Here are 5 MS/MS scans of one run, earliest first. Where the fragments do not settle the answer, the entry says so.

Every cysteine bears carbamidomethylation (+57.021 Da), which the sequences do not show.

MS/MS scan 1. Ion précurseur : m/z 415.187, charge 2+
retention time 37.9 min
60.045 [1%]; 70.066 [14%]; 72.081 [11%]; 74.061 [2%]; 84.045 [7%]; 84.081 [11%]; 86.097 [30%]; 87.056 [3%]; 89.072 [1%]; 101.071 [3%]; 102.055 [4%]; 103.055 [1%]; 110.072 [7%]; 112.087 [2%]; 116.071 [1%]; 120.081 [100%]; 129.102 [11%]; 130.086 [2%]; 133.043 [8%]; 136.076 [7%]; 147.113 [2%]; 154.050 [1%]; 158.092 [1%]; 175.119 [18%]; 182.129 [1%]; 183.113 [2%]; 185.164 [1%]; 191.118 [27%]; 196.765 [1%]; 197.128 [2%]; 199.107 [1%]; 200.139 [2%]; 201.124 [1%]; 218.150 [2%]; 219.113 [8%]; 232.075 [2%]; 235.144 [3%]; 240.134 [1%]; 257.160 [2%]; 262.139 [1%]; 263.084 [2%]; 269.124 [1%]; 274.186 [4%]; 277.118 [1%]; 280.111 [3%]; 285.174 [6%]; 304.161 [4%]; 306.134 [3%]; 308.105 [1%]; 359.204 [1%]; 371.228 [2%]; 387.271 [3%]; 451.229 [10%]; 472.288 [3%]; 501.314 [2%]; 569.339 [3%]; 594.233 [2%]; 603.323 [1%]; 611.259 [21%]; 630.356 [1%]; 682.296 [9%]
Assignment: unknown

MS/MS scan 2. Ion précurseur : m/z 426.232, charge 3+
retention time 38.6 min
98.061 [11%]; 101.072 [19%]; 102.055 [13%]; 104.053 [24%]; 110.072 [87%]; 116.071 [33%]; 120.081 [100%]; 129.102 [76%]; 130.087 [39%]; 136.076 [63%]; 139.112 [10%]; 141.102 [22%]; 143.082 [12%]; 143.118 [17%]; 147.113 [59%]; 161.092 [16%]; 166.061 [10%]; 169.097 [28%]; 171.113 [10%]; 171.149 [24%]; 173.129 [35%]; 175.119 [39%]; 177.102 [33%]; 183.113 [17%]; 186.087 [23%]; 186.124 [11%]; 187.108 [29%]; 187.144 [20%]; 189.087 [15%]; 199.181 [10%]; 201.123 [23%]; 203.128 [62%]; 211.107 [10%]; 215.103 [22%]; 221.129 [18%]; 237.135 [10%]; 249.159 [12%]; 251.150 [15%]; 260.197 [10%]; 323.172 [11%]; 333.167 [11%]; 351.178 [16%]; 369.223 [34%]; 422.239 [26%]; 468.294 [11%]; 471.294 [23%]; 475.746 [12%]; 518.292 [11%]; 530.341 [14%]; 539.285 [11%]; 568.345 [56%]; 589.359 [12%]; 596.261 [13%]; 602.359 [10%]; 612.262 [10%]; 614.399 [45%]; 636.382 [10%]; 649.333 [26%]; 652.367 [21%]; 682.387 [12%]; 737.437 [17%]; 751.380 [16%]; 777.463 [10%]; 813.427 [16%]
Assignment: LNVHMNPPQVK, 90%
PTMs: none | Explained intensity: 32% | Bonds covered: 6 of 10 | Order not shown by the fragments: L1-V3, P8-V10
Annotated peaks: 101.07 imm. Q; 104.05 imm. M; 110.07 imm. H; 129.10 y1-H2O; 130.09 y1-NH3; 147.11 y1; 211.11 b2-NH3; 323.17 PPQ internal; 351.18 NVH internal; 422.24 PPQV internal; 471.29 y4; 475.75 y8^2; 568.35 y5; 682.39 y6; 813.43 y7

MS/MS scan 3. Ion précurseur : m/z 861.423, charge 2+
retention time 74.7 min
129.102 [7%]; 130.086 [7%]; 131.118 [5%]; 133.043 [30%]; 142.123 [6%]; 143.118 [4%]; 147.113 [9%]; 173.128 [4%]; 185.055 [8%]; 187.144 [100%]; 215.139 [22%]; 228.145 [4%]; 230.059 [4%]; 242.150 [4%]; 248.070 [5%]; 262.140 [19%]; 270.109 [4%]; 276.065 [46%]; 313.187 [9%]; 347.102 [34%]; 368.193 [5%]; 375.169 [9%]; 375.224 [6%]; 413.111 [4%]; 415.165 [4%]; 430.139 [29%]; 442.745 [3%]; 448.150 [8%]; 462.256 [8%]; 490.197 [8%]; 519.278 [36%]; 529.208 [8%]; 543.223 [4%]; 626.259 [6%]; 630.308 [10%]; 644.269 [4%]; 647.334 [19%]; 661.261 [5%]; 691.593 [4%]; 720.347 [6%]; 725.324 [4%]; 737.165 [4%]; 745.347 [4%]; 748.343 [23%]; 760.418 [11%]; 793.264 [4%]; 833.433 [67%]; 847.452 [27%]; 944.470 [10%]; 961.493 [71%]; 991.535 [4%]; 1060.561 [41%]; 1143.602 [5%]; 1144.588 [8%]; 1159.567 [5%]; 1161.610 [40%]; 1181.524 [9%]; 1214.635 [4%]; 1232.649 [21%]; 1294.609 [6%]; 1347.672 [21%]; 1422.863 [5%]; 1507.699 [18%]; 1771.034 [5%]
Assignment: not identified

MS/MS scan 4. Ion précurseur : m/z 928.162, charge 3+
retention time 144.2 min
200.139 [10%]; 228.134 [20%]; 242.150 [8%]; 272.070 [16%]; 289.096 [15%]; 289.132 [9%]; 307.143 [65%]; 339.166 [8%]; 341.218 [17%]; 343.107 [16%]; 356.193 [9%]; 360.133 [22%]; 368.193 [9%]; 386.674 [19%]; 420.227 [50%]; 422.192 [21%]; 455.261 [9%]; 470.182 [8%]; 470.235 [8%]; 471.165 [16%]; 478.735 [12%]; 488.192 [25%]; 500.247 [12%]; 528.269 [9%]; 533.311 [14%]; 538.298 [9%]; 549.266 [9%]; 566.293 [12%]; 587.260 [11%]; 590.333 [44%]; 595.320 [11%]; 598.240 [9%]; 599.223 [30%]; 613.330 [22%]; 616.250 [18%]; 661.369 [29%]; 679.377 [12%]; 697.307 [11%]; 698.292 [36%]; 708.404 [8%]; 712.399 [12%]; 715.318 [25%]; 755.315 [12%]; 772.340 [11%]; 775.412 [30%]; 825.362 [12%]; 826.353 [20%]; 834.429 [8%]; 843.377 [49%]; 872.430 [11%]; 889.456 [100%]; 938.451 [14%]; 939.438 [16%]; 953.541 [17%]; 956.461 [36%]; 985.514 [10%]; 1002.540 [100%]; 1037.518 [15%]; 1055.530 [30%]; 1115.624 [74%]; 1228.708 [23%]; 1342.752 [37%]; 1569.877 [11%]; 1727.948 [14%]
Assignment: unassigned

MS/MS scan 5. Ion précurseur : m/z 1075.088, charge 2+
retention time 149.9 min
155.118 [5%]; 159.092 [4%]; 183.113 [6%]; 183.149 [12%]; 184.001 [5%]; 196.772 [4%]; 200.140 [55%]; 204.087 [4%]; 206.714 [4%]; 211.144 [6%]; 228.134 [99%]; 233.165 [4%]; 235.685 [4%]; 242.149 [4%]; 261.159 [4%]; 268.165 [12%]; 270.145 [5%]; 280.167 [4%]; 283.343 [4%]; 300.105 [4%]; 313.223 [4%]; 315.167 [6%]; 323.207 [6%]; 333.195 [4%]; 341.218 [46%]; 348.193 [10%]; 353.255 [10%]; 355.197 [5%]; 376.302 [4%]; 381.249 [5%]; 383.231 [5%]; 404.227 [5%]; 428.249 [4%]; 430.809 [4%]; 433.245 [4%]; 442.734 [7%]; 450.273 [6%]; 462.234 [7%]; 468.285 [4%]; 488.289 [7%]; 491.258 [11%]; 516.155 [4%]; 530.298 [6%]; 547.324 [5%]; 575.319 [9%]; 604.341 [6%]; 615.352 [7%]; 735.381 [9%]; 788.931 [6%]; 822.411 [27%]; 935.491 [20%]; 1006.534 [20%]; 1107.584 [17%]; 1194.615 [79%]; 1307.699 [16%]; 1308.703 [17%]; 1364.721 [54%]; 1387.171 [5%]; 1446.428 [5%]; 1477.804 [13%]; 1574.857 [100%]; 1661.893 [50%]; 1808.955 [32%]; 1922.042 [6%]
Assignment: unidentified

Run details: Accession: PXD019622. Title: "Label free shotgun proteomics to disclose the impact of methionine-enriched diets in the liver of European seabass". The sample derives from Dicentrarchus labrax. Recorded for this sample: material: liver; time: 85 days of feeding. The protein sample was treated with trypsin for digestion. Spectrometer: Q Exactive.